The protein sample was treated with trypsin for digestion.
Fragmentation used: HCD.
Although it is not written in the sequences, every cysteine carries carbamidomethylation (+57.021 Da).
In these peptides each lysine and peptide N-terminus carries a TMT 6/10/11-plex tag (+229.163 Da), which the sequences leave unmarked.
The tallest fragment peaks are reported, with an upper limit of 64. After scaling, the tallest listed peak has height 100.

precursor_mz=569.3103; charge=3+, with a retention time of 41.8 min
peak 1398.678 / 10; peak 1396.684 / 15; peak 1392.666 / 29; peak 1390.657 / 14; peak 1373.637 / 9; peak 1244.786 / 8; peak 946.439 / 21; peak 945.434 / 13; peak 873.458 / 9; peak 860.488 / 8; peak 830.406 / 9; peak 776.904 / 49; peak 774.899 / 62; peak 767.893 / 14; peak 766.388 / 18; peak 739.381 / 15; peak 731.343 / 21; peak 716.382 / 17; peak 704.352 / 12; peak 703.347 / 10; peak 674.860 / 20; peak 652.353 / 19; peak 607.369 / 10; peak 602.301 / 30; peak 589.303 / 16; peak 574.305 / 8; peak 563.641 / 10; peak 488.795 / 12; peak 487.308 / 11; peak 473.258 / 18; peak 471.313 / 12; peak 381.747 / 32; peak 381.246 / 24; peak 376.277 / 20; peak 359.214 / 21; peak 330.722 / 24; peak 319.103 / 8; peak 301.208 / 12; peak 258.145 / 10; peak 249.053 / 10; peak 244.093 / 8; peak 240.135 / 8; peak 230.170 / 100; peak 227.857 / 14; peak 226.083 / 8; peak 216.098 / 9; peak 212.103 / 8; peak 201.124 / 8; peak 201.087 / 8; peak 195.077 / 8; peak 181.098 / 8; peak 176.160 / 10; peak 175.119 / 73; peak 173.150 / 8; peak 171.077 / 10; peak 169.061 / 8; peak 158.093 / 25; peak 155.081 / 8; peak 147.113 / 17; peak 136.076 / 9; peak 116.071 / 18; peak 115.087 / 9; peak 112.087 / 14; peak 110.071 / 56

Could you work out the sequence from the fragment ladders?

A precursor at m/z 569.3103 with charge 3+ means a neutral mass of 1704.909 Da.

The b series is read from the N-terminus and starts from a proton (1.007):
b1 359.214: +358.207 = E with the terminal +229.16
b2 473.258: +114.044 = N
b3 602.301: +129.043 = E
b4 731.343: +129.042 = E
b5 830.406: +99.063 = V
b6 945.434: +115.028 = D
MH+ - H2O - last b ion: 742.47 = a gap of unknown composition

These steps get as far as ENEEVD{742.47}, leaving the gaps open.

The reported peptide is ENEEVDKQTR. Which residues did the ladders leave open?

K[TMT6plex]QTR accounts for the 742.47 gap (calc. 742.465).
The peptide's calculated mass is 1704.905 Da.

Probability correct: 0.99
Fragment matches: 230.170: intact tag | 175.119: y1 | 602.301: b3 | 158.093: y1-NH3 | 381.246: y4²⁺ | 731.343: b4 | 359.214: b1 | 473.258: b2 | 112.087: immonium R-NH3 | 945.434: b6 | 563.641: p-NH3³⁺ | 703.347: a4 | 830.406: b5 | 574.305: a3